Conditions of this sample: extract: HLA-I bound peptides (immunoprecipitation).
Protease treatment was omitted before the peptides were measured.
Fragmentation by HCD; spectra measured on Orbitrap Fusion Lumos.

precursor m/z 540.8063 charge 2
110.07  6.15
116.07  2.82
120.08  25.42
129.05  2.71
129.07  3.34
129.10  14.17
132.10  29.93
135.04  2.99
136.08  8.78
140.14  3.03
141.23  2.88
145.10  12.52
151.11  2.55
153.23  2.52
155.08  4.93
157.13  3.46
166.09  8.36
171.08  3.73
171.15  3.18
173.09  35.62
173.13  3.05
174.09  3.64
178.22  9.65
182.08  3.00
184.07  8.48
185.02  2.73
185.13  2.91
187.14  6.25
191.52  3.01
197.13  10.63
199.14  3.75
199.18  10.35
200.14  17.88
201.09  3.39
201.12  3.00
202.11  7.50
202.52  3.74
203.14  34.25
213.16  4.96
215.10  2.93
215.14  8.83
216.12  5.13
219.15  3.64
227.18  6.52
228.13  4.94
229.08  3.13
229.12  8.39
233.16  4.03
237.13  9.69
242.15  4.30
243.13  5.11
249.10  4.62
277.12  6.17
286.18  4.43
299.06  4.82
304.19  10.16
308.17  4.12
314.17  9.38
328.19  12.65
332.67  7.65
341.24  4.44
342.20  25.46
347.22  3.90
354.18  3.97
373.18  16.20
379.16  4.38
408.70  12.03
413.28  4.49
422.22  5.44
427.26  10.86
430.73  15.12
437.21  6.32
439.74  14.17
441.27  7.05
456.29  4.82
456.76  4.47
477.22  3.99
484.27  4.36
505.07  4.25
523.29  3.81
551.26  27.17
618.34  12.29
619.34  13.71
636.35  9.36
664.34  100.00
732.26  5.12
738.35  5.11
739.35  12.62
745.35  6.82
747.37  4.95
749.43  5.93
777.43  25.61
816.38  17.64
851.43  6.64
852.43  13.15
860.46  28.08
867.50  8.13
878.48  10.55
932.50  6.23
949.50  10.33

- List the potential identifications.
  VHAENLITAL (99%)

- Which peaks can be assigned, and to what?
  664.34 is b6 | 203.14 is y2 | 132.10 is y1 | 860.46 is b8-H2O | 551.26 is b5 | 777.43 is b7 | 430.73 is b8-H2O++ | 439.74 is b8++ | 878.48 is b8 | 949.50 is b9 | 304.19 is y3 | 237.13 is b2 | 636.35 is a6 | 332.67 is b6++ | 437.21 is b4 | 110.07 is H immonium | 749.43 is a7 | 286.18 is y3-H2O | 308.17 is b3 | 185.13 is y2-H2O

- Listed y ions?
  y1, y2 and y3.

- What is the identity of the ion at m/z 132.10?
  The signal at m/z 132.10 is annotated y1: the last residue (L), charge 1+.

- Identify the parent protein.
  Ectopic P granules protein 5 homolog (EPG5, Q9HCE0), residues 1644 to 1653.